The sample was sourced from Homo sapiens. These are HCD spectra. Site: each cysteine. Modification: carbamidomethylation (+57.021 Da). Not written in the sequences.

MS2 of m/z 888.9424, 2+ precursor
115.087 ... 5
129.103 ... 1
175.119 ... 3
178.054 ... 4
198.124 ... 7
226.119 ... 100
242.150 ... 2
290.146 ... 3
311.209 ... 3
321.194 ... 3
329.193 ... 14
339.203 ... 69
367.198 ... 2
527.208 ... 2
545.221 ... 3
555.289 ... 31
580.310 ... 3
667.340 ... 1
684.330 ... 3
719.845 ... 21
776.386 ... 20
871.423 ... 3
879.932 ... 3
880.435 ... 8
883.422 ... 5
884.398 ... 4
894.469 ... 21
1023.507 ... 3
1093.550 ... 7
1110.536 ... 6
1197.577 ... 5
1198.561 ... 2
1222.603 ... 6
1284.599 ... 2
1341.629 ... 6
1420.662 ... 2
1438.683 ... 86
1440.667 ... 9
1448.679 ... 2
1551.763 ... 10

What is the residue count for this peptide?
It contains 17 residues.

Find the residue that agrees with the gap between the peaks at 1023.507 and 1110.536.
The residue matching the gap of 87.029 is serine (S), residue mass 87.032.

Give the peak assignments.
y_1+ 175.119, y_3+ 329.193, y_5+ 555.289, y_6+ 684.330, y_8+ 894.469, y_9+ 1023.507, y_10+ 1110.536, y_11+ 1197.577, y_12+ 1284.599, y_13+ 1341.629, y_14+ 1438.683, y_14++ 719.845, y_15+ 1551.763, y_15++ 776.386, b_2+ 226.119, b_3+ 339.203, b_6+ 580.310, b_7+ 667.340, b_9+ 883.422, b_11+ 1093.550, b_12+ 1222.603, b_14+ 1448.679, y_14-H2O+ 1420.662, b_3-H2O+ 321.194, a_2+ 198.124, a_3+ 311.209, prec-H2O++ 879.932, prec-NH3++ 880.435, internal-QL 242.150, internal-PGSSSE 545.221

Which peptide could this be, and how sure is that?
- PQLPGSSSEPLEPEPGR (prob. 0.99)